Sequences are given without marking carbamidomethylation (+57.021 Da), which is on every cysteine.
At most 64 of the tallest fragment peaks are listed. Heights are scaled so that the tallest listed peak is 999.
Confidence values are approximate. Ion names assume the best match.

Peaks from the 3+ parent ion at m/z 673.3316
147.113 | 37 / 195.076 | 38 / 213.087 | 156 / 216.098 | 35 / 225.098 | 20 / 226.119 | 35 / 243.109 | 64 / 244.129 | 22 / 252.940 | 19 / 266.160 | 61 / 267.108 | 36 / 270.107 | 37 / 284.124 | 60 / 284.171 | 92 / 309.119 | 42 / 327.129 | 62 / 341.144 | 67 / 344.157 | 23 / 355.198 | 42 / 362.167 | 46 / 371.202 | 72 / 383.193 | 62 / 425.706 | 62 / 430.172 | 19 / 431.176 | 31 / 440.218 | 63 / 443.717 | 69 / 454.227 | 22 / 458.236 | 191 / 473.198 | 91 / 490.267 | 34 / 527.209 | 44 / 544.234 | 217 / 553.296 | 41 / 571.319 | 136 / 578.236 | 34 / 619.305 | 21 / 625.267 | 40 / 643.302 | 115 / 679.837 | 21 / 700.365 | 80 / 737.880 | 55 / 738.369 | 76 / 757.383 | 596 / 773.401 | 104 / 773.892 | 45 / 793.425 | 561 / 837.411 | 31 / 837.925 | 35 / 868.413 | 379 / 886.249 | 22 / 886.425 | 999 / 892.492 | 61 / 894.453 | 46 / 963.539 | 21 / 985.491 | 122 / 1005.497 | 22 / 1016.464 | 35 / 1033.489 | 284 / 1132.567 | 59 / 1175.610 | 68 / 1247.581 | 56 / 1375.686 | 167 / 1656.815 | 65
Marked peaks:
147.11  y1
284.17  y2
371.20  y3
458.24  y4
571.32  y5
700.37  y6
757.38  y7
985.49  y9
1247.58  y11
1375.69  y12
737.88  y13++
773.40  y14++
894.45  y16++
473.20  b4
544.23  b5
643.30  b6
886.43  b8
443.72  b8++
1033.49  b9
1132.57  b10
266.16  y2-H2O
440.22  y4-H2O
679.84  y12-NH3++
1656.82  y15-NH3
213.09  b2-H2O
327.13  b3-H2O
527.21  b5-NH3
868.41  b8-H2O
1016.46  b9-NH3
1005.50  a9
216.10  internal TN
225.10  internal SH
243.11  internal NQ
244.13  internal KD
344.16  internal TNQ
490.27  internal VKDF
Interpretation: [+42.0106]-STNQAVKDFVEGEISSHK
How sure: very high, 99%
Also possible: none
PTMs: acetylation on the N-terminus | Chemical formula: C86H136N24O32 | Intensity explained: 74% | Bonds covered: 15 of 17 | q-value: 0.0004 | From protein: Glutaredoxin-2, mitochondrial (NEMVEDRAFT_v1g227249, A7SJ69) | Residues: 2-19 | Species: Nematostella vectensis | Observed mass: 2016.973 Da | Residues whose order the peaks leave open: S1-T2, N3-Q4

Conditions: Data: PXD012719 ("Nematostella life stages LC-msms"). Source species: Nematostella vectensis. The enzyme used for digestion was trypsin. Spectra from Q Exactive. Multiply charged fragments may be listed at their singly charged m/z, since the data were charge-deconvoluted.